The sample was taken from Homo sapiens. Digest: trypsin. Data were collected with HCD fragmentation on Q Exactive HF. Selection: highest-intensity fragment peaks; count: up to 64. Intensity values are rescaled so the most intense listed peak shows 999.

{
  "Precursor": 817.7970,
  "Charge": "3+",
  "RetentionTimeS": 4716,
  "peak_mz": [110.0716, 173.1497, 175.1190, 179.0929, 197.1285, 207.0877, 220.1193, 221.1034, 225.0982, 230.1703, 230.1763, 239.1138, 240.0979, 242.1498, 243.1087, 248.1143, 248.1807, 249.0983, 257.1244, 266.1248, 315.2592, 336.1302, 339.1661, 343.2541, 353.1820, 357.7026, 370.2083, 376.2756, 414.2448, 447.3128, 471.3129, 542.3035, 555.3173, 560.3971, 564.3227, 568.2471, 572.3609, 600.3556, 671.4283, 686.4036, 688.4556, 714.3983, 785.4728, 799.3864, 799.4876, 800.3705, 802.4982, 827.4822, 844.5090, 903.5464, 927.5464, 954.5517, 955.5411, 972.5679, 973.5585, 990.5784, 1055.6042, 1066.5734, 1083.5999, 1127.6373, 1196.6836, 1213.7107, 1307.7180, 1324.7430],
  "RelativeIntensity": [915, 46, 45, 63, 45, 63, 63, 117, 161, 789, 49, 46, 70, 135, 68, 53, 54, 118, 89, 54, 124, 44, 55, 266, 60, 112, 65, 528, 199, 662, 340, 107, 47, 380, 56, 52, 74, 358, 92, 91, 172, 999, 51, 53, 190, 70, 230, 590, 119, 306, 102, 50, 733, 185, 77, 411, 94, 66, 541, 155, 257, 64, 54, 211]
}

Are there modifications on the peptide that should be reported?
Yes. To be listed: a TMT 6/10/11-plex tag on the N-terminus and a TMT 6/10/11-plex tag on K17.

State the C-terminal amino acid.
Lysine (K).

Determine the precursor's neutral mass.
Applying (m/z − 1.00728) × 3 yields 2450.369 Da.

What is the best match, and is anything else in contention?
[+229.1629]-LQENLQQLQHSTNQLAK[+229.1629]
ID confidence: secure

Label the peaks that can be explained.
{"y1": 376.2756, "y2": 447.3128, "y3": 560.3971, "y4": 688.4556, "y5": 802.4982, "y6": 903.5464, "y7": 990.5784, "y8": 1127.6373, "y8²⁺": 564.3227, "b1": 343.2541, "b2": 471.3129, "b3": 600.3556, "b4": 714.3983, "b5": 827.4822, "b6": 955.5411, "b7": 1083.5999, "b8": 1196.6836, "b9": 1324.7430, "y4-NH3": 671.4283, "y5-NH3": 785.4728, "y7-H2O": 972.5679, "y7-NH3": 973.5585, "y8-H2O²⁺": 555.3173, "b7-NH3": 1066.5734, "b9-NH3": 1307.7180, "a1": 315.2592, "a3": 572.3609, "a4": 686.4036, "a5": 799.4876, "a6": 927.5464, "a7": 1055.6042, "internal HS-H2O": 207.0877, "internal HS": 225.0982, "internal LQ": 242.1498, "internal NQ": 243.1087, "internal QQ": 257.1244, "internal QH": 266.1248, "internal LQQ": 370.2083, "immonium H": 110.0716, "cleaved tag": 230.1703}

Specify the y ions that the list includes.
y1, y2, y3, y4, y5, y6, y7 and y8.

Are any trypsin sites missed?
None present.

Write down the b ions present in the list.
b1, b2, b3, b4, b5, b6, b7, b8 and b9.